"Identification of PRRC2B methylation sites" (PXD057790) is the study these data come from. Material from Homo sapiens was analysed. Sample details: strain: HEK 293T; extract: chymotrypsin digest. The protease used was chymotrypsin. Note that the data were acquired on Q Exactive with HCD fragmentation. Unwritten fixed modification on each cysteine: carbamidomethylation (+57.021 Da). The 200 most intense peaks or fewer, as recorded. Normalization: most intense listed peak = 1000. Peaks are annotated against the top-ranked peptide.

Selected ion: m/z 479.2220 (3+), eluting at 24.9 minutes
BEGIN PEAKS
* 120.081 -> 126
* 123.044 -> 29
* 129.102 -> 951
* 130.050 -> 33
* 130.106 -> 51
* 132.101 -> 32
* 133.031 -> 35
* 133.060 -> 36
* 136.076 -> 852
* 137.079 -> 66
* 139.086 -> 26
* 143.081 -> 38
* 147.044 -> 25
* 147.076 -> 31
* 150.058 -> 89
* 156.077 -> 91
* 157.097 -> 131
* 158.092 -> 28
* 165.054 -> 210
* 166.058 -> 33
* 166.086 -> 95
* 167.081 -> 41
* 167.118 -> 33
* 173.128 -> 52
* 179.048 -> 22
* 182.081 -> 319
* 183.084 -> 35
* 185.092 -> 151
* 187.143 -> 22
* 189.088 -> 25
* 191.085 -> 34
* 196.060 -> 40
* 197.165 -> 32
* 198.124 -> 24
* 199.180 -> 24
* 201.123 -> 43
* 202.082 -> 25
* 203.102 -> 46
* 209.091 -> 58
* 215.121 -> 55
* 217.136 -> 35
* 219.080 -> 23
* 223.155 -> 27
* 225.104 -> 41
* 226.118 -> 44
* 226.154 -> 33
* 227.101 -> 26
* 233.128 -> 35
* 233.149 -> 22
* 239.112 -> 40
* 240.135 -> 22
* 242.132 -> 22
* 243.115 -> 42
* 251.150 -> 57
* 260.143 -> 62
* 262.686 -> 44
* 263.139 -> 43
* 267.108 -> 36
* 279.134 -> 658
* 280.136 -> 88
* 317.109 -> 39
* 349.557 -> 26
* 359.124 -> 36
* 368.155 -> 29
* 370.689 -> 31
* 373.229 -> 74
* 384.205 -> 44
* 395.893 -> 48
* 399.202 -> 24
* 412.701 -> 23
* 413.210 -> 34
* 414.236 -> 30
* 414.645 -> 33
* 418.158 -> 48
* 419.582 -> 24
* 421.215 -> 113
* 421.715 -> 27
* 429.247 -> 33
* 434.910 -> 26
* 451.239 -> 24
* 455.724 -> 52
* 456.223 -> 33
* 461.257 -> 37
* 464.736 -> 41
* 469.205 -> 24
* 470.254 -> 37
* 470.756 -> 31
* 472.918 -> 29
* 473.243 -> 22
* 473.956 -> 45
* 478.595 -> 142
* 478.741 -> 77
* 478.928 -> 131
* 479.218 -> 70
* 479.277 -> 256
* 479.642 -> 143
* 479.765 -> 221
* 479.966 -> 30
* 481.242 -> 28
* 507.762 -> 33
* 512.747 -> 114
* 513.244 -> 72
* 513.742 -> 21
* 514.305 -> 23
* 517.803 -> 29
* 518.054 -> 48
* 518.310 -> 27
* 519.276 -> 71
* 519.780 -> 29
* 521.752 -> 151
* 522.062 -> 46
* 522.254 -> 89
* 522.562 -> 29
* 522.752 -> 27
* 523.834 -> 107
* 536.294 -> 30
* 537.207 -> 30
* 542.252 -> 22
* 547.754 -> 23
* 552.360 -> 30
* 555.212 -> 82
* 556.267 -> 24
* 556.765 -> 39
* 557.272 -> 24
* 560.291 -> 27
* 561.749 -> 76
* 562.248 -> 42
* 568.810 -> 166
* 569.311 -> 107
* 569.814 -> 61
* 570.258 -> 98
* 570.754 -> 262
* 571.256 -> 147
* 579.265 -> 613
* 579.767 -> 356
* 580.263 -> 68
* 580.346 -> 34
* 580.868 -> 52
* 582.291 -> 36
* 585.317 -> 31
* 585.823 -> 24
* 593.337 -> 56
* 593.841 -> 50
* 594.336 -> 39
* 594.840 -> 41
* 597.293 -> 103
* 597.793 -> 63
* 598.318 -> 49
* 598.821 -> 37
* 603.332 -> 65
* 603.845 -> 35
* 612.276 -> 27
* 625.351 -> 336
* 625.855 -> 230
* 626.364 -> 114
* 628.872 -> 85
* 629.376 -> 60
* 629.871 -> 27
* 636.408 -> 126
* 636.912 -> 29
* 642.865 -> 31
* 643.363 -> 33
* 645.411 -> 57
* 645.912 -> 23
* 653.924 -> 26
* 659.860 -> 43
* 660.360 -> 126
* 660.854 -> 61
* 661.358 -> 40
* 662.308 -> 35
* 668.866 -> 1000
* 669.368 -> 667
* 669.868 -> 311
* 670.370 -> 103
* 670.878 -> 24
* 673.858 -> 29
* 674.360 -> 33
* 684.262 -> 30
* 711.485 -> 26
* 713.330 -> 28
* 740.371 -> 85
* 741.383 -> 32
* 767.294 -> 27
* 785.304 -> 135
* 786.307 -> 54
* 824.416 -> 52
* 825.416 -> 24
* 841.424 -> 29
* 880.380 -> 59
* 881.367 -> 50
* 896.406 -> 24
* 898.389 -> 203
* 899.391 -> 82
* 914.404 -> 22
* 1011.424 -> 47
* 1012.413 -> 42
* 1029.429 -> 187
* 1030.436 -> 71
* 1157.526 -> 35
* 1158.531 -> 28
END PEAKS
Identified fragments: y(1) +Y (182.081), y(2) +P (279.134), b(2) +KM (260.143), b(3) +I (373.229), b(6) +TEH (740.371), b(6) 2+ (370.689), b(7) +T (841.424), b(7) 2+ (421.215), b(8) 2+ +S (464.736), b(9) 2+ +N (521.752), b(10) +D (1157.526), b(10) 2+ (579.265), b(2)-H2O (242.132), b(2)-NH3 (243.115), b(7)-NH3 2+ (412.701), b(8)-H2O 2+ (455.724), b(9)-H2O 2+ (512.747), b(10)-H2O 2+ (570.258), b(10)-NH3 2+ (570.754), int. SND (317.109), int. TEH (368.155), int. TSND (418.158), int. TEHT (469.205), int. ITEH (481.242), immonium Y (136.076), immonium Y 13C (137.079), y(1) 13C (183.084), y(2) 13C (280.136), b(7) 2+ 13C (421.715), b(8)-H2O 2+ 13C (456.223), b(9)-H2O 2+ 13C (513.244), b(9)-H2O 2+ 13C2 (513.742), b(9) 2+ 13C (522.254), b(9) 2+ 13C2 (522.752), b(10)-NH3 2+ 13C (571.256), b(10) 2+ 13C (579.767), b(10) 13C (1158.531)
ID: KMITEHTSNDPY
Match confidence: confident, 99%
Lower-ranked matches: none
Modifications: none
Molecular formula: C61H94N16O22S
Error: -0.5 ppm
Matched intensity: 29%
Cleavages seen: 8 of 11
Protein: Nucleolysin TIAR (TIAL1, Q01085)
Location: 39-50
Organism: Homo sapiens
Specificity: one end was not made by the enzyme